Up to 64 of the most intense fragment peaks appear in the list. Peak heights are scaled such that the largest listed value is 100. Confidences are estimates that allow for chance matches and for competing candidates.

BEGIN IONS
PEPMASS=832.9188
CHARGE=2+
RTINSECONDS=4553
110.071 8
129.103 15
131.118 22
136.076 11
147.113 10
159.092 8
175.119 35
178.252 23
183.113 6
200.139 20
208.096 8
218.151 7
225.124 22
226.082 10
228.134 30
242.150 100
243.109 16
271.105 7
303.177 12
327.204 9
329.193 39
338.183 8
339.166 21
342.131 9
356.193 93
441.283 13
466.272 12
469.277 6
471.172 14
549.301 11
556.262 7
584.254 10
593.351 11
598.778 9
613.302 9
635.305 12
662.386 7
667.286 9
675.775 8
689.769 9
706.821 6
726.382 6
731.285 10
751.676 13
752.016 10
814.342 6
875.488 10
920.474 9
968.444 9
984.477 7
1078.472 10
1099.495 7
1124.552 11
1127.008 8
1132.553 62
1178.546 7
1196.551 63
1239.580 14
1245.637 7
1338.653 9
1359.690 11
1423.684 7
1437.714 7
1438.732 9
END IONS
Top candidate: LQNLPDEELM[Oxidation]TFAK
Confidence: firm
Competing matches: none
Molecular formula: C73H117N17O25S | Theoretical neutral mass: 1663.8127 Da | Precursor mass error: +6.2 ppm | Intensity explained: 56% | Bond coverage: 10 of 13 | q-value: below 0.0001 | Organism: Moorella thermoacetica | Observed mass: 1663.823 Da
What each peak is: 129.103 is y1-H2O | 147.113 is y1 | 200.139 is y2-H2O | 218.151 is y2 | 225.124 is b2-NH3 | 242.150 is b2 | 338.183 is b3-H2O | 339.166 is b3-NH3 | 342.131 is PDE internal | 356.193 is b3 | 441.283 is a4 | 466.272 is y4 | 469.277 is b4 | 471.172 is PDEE internal | 549.301 is b5-NH3 | 584.254 is PDEEL internal | 598.778 is y10 2+ | 613.302 is y5 | 662.386 is y6-CH4SO | 726.382 is y6 | 920.474 is y8-CH4SO | 984.477 is y8 | 1099.495 is y9 | 1132.553 is y10-CH4SO | 1178.546 is y10-H2O | 1196.551 is y10 | 1245.637 is y11-CH4SO | 1423.684 is y12

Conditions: This one is from Moorella thermoacetica ATCC 39073. Sample conditions: strain: ATCC 39073. The protease here was trypsin. Which instrument and fragmentation? Orbitrap Fusion Lumos and HCD.